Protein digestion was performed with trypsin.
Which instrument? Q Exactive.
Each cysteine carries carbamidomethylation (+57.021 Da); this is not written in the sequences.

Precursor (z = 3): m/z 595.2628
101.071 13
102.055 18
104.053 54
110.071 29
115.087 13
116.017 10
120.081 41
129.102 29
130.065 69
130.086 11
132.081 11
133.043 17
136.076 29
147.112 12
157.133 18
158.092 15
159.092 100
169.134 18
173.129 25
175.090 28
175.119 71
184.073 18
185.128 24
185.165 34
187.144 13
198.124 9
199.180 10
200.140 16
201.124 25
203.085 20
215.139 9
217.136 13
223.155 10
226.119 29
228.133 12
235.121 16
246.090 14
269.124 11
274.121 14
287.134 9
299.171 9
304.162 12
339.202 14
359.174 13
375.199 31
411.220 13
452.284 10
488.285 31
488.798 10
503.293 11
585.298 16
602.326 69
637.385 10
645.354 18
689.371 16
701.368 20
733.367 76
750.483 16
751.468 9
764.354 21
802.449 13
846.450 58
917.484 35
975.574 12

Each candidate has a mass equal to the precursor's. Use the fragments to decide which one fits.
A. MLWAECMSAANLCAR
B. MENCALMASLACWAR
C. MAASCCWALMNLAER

Result: C, MAASCCWALMNLAER.

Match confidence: very high
What each peak is:
159.092: immonium W
733.367: y6
175.119: y1
602.326: y5
846.450: y7
104.053: immonium M
917.484: y8
488.285: y4
375.199: y3
175.090: a2
185.128: int AL
203.085: b2
157.133: int AL-CO
102.055: immonium E
133.043: immonium C(cam)
585.298: y5-NH3
200.140: int NL-CO
158.092: y1-NH3
274.121: b3
246.090: int MN
359.174: int LMN
304.162: y2
228.133: int NL
299.171: int NLA
287.134: y2-NH3